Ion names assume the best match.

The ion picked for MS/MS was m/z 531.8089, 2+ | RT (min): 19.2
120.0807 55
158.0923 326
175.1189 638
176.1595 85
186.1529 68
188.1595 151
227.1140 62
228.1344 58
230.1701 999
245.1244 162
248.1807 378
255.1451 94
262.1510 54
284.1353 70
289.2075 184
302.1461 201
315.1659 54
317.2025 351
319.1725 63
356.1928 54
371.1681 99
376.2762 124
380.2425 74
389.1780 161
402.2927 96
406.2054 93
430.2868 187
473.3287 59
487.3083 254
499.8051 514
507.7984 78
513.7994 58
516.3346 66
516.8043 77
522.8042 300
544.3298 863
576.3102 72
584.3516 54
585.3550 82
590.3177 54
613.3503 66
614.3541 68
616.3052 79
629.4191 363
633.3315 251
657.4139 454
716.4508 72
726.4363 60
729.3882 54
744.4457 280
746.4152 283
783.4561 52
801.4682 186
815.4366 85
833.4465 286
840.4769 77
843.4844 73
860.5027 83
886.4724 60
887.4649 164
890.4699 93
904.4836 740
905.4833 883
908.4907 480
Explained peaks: 175.1189 is y1 +R, 262.1510 is y2 +S, 319.1725 is y3 +G, 406.2054 is y4 +S, 576.3102 is y6 +GL, 633.3315 is y7 +G, 746.4152 is y8 +L, 317.2025 is b1 +[TMT6plex]-S, 430.2868 is b2 +L, 487.3083 is b3 +G, 544.3298 is b4 +G, 657.4139 is b5 +L, 744.4457 is b6 +S, 801.4682 is b7 +G, 158.0923 is y1-NH3, 245.1244 is y2-NH3, 302.1461 is y3-NH3, 389.1780 is y4-NH3, 616.3052 is y7-NH3, 729.3882 is y8-NH3, 726.4363 is b6-H2O, 783.4561 is b7-H2O, 289.2075 is a1, 402.2927 is a2, 516.3346 is a4, 629.4191 is a5, 716.4508 is a6, 522.8042 is precursor-H2O^2+, 228.1344 is int(LGG), 315.1659 is int(GGLS), 230.1701 is cleaved tag
Leading candidate: [TMT6plex]-SLGGLSGSR
Conf.: confident, 99%
PTMs: a TMT 6/10/11-plex tag on the N-terminus | Precursor error: +0.0 ppm | Matched intensity: 57% | Cleavages seen: 8 of 8 | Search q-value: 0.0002 | From protein: RUN domain-containing protein 3B (Rundc3b, Q3B7K9) | Residues: 5-13 | Species: Rattus norvegicus | Order not shown by the fragments: none

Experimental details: Organism of origin: Rattus norvegicus. The sample: material: whole brain. The proteins underwent trypsin digestion. MS instrument: Orbitrap Fusion | fragmentation: HCD.